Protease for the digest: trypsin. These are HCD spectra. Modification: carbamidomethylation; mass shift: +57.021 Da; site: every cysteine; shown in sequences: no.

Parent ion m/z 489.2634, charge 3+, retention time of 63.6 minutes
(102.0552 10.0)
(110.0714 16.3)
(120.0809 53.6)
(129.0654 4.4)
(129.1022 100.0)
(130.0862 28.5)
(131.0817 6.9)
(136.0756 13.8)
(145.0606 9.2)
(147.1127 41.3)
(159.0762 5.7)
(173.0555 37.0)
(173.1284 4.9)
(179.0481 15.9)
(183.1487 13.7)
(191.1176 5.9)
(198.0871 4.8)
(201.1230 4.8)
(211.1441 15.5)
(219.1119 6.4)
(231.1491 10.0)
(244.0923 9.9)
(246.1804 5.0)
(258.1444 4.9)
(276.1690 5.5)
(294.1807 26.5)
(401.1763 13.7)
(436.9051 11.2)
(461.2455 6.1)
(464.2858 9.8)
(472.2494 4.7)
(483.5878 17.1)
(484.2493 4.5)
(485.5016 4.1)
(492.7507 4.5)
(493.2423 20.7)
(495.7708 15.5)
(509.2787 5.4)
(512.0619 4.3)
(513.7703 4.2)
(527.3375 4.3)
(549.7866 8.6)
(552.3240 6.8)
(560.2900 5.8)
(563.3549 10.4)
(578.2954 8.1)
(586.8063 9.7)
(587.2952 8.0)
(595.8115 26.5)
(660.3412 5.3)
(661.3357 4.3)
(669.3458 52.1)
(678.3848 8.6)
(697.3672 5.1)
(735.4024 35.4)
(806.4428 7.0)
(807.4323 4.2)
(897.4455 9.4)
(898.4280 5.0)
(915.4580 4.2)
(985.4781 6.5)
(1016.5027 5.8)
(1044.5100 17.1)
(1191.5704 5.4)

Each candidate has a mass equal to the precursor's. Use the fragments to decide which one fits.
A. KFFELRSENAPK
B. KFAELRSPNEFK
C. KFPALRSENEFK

Which one? B, KFAELRSPNEFK.

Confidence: 99%
Ion assignments: 102.0552 [Imm-E], 120.0809 [Imm-F], 129.1022 [y1-18], 130.0862 [y1-17], 147.1127 [y1], 276.1690 [b2], 294.1807 [y2], 483.5878 [p-17^3+], 495.7708 [y8^2+], 513.7703 [b9-17^2+], 560.2900 [y9^2+], 578.2954 [b10-17^2+], 586.8063 [b10^2+], 587.2952 [y10-17^2+], 595.8115 [y10^2+], 660.3412 [b11^2+], 669.3458 [y11^2+]